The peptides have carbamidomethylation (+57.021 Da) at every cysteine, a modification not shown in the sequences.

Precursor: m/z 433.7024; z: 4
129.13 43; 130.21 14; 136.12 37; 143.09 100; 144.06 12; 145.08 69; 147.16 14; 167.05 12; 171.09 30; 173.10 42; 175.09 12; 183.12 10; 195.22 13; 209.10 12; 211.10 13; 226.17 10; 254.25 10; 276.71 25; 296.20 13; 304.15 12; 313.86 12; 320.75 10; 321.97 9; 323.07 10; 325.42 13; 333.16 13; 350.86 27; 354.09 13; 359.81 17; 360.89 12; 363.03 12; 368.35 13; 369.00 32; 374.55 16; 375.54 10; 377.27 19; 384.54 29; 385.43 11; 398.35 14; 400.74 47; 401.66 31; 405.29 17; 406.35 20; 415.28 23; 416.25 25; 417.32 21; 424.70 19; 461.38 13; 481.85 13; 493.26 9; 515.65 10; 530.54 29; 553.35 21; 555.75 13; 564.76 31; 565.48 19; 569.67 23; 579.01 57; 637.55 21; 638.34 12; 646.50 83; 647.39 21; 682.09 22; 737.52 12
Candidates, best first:
- AVTAYS(+79.97)PEDEKKGEK | highly likely, 95%
Precursor mass error: +2.4 ppm | Protein: Uncharacterized protein KIAA0513 (KIAA0513, O60268) | Residues: 274-288 | Neutral mass: 1730.780 Da
Peak annotations: [(129.13, "y1-H2O"), (136.12, "imm Y"), (143.09, "a2"), (147.16, "y1"), (171.09, "b2"), (333.16, "y3"), (461.38, "y4"), (530.54, "y9²⁺"), (564.76, "y10-H3PO4²⁺"), (646.50, "y11-H3PO4²⁺")]

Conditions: The sample analysed here came from Homo sapiens. Recorded for this sample: material: fresh frozen brain tissue; clinical group: normal brain. Source instrument: Orbitrap Fusion Lumos. The fragment scans are low resolution (about ±0.5 m/z).